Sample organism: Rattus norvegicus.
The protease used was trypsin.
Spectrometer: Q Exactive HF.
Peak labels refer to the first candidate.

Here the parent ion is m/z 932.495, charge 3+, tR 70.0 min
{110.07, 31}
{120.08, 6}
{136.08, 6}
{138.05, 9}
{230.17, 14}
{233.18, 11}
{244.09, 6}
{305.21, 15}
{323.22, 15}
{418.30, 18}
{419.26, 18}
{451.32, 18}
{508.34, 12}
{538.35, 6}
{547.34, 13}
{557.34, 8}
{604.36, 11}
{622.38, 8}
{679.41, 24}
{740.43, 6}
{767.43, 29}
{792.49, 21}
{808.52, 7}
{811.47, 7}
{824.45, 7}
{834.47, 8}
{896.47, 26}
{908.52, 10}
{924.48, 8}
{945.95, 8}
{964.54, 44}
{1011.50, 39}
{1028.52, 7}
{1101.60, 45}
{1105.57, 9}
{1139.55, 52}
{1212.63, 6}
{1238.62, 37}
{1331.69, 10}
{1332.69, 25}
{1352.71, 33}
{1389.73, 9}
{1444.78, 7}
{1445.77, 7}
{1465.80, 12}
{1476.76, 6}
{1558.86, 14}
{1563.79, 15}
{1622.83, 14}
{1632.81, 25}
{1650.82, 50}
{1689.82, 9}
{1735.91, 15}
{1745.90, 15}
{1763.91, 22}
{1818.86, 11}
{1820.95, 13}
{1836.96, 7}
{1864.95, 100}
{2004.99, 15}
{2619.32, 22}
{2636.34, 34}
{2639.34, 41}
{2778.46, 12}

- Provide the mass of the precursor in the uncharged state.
  In daltons, 2794.463, from (m/z − 1.00728) × 3.

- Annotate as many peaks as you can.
  - y1 +K(+304.21), 451.32
- y2 +G, 508.34
- y3 +N, 622.38
- y4 +G, 679.41
- y5 +L, 792.49
- y7 +GD, 964.54
- y8 +H, 1101.60
- y10 +TE, 1331.69
- y11 +I, 1444.78
- b1 +(+304.21)-I, 418.30
- b2 +E, 547.34
- b3 +G, 604.36
- b4 +Y, 767.43
- b5 +E, 896.47
- b6 +D, 1011.50
- b7 +Q, 1139.55
- b8 +V, 1238.62
- y9-H2O, 1212.63
- imm. H, 110.07
- imm. Y, 136.08
- intact tag, 305.21

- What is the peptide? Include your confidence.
  1. (+304.21)-IEGYEDQVLITEHGDLGNGK(+304.21) [99%]

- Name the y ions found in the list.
  y1, y2, y3, y4, y5, y7, y8, y10 and y11.

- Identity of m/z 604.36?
  The m/z 604.36 peak is b3, meaning the first 3 residues (IEG), charge 1+.